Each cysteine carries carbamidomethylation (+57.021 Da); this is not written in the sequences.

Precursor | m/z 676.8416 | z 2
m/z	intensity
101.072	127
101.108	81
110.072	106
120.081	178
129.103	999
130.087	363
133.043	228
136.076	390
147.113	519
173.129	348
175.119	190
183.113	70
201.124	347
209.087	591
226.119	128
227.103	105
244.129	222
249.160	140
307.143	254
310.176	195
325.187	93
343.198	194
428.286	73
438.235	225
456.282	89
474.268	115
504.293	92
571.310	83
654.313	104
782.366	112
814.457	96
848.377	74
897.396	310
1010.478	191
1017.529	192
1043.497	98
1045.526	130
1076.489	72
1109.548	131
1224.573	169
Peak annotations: y1 +K (147.11), y2 +Y (310.18), y4 +GA (438.24), y6 +SE (654.31), y7 +Q (782.37), y8 +D (897.40), y9 +I (1010.48), y10 +V (1109.55), y11 +D (1224.57), b2 +KD (244.13), b3 +V (343.20), b4 +I (456.28), b5 +D (571.31), b10 (1043.50), y1-H2O (129.10), y1-NH3 (130.09), b2-H2O (226.12), b2-NH3 (227.10), b3-H2O (325.19), a1 (101.11), a4 (428.29), Imm-Q (101.07), Imm-Y (136.08)
Match: KDVIDQSEGAYK - 0.99
Mods: none
Calculated monoisotopic mass: 1351.6620 Da
Precursor error: +4.9 ppm
Neutral mass: 1351.669 Da

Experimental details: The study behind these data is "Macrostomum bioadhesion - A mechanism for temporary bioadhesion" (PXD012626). Origin (species): Macrostomum lignano. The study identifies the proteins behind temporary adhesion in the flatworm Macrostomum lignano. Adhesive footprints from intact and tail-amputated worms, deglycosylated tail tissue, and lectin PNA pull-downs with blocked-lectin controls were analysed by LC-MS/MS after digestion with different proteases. Sample conditions: strain: DV1; material: tail tissue; extract: deglycosylated. Digest: trypsin. Instrument: Q Exactive, HCD.